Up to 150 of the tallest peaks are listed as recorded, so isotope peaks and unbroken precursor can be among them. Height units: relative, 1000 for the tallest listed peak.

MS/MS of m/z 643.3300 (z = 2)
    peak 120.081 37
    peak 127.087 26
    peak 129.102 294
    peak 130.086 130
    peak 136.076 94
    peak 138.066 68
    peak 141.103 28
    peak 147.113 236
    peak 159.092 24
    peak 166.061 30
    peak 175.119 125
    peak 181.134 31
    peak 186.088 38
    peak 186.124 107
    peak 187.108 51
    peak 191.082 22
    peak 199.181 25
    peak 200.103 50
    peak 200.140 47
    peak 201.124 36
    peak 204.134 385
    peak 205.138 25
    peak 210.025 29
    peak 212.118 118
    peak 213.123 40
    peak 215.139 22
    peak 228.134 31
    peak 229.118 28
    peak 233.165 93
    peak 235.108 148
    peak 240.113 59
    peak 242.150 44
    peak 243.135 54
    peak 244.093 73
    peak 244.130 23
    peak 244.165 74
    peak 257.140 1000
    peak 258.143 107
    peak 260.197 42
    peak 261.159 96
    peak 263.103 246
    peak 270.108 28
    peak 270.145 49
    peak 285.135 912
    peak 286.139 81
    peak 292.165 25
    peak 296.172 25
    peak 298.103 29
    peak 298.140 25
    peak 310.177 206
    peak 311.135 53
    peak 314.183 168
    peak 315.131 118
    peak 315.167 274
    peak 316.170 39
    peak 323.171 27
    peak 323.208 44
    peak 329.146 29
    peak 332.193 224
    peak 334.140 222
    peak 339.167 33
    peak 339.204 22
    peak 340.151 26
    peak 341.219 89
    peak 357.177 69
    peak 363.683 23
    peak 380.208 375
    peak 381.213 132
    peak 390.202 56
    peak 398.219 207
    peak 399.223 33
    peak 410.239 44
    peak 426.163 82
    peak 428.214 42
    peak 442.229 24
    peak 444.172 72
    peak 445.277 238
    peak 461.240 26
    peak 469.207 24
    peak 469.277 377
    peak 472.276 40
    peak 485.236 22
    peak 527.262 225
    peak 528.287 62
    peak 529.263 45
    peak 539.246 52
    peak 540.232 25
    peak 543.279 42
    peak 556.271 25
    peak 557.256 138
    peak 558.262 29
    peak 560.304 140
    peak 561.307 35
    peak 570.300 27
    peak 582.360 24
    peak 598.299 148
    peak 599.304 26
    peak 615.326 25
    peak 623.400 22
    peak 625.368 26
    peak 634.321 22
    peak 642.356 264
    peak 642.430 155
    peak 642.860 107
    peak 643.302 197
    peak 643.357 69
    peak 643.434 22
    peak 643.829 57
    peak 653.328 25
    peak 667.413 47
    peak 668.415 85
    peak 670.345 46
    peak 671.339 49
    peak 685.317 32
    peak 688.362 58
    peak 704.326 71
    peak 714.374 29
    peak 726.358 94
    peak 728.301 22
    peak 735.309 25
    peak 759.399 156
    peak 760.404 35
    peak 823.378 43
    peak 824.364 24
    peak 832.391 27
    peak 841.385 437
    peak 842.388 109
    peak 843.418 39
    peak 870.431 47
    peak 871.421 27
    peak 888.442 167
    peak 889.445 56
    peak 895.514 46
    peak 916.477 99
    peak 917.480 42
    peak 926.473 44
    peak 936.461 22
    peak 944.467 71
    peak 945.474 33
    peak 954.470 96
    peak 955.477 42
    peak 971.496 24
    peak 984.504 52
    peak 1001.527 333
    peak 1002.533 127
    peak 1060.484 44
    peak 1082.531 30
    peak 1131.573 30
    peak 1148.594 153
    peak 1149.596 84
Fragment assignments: y1 147.113, y2 204.134, y3 332.193, y4 445.277, y5 560.304, y6 688.362, y7 759.399, y8 888.442, y9 1001.527, y10 1148.594, b2 285.135, b3 398.219, b4 527.262, b5 598.299, b6 726.358, b6 2+ 363.683, b7 841.385, b8 954.470, b9 1082.531, y1-H2O 129.102, y1-NH3 130.086, y2-H2O 186.124, y2-NH3 187.108, y3-H2O 314.183, y3-NH3 315.167, y5-NH3 543.279, y6-NH3 671.339, y8-H2O 870.431, y8-NH3 871.421, y9-NH3 984.504, y10-NH3 1131.573, b7-H2O 823.378, b7-NH3 824.364, b8-H2O 936.461, a2 257.140, a5 570.300, a8 926.473, p-H2O 2+ 634.321, int. QG 186.088, int. AQ 200.103, int. DL-CO 201.124, int. IE-CO 215.139, int. DL 229.118, int. FI-CO 233.165, int. LQ 242.150, int. IE 243.135, int. QD 244.093, int. FI 261.159, int. EAQ-H2O 311.135, int. AQD 315.131, int. EAQ 329.146, int. QDL 357.177, int. FIE 390.202, int. AQDL 428.214, int. IEAQ 442.229, int. EAQD 444.172, int. FIEA 461.240, int. QDLQ 485.236, immonium F 120.081, y2 isotope 205.138, a2 isotope 258.143, b2 isotope 286.139, y3-NH3 isotope 316.170, b3 isotope 399.223, y5 isotope 561.307, b5 isotope 599.304, y7 isotope 760.404, b7 isotope 842.388, y8 isotope 889.445, b8 isotope 955.477, y9 isotope 1002.533, y10 isotope 1149.596
Leading candidate: HFIEAQDLQGK (prob. 99%)
PTMs: none; Molecular formula: C57H88N16O18; Calculated mass: 1284.6463 Da; Precursor mass error: -0.6 ppm; Bond coverage: 10 of 10; Source protein: Extended synaptotagmin-2 (ESYT2, A0FGR8); Residues: 390-400; Species: Homo sapiens; Order not fixed by the main ion series: none

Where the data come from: Organism: Homo sapiens. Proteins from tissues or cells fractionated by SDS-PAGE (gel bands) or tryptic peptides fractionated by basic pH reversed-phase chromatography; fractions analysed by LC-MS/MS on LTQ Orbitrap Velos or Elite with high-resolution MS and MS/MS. Sample conditions: clinical group: histologically normal; time: adult; material: CD4+ T cells; extract: basic reversed-phase peptide fractionation; method: basic reversed-phase fractionation, LTQ Orbitrap Elite; fraction: 14. Precursors were fragmented using HCD.